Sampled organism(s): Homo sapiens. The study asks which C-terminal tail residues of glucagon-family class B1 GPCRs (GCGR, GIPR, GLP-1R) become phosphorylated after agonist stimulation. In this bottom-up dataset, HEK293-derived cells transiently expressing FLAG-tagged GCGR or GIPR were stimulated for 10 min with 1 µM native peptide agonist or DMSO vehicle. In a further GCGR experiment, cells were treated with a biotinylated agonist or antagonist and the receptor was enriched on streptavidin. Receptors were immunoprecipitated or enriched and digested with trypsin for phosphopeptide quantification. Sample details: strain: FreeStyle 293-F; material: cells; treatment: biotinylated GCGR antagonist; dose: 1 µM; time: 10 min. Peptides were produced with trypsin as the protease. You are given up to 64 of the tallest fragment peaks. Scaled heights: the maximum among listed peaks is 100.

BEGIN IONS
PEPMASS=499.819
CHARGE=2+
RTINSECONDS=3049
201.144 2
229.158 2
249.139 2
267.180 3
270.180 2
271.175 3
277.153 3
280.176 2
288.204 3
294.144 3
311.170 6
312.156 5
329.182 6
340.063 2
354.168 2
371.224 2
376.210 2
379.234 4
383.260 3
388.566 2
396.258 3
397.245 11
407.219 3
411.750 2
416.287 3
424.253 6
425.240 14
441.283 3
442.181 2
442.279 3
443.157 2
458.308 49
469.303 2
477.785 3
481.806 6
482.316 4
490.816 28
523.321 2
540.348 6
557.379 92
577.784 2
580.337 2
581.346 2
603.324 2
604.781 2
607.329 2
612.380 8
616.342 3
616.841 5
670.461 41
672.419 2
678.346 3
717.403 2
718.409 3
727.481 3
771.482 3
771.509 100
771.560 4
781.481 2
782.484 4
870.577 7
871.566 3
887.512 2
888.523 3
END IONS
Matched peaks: 771.51 [y7] | 557.38 [y5] | 458.31 [y4] | 670.46 [y6] | 490.82 [precursor-H2O++] | 425.24 [b4-NH3] | 870.58 [y8] | 311.17 [b3-H2O] | 540.35 [y5-NH3] | 424.25 [b4-H2O] | 329.18 [b3] | 312.16 [b3-NH3] | 441.28 [y4-NH3] | 288.20 [y2] | 271.18 [y2-NH3] | 270.18 [internal IVG] | 523.32 [b5-H2O]
Best hit: QVTIVGIIR (prob. 99%)
Elemental formula: C45H83N13O12 | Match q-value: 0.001 | From protein: Replication protein A 32 kDa subunit (RPA2, P15927) | Protein positions: 73-81 | Precursor neutral mass: 997.623 Da | Termini: one end was not made by the enzyme | Order taken from the database: G6-I7, I8-R9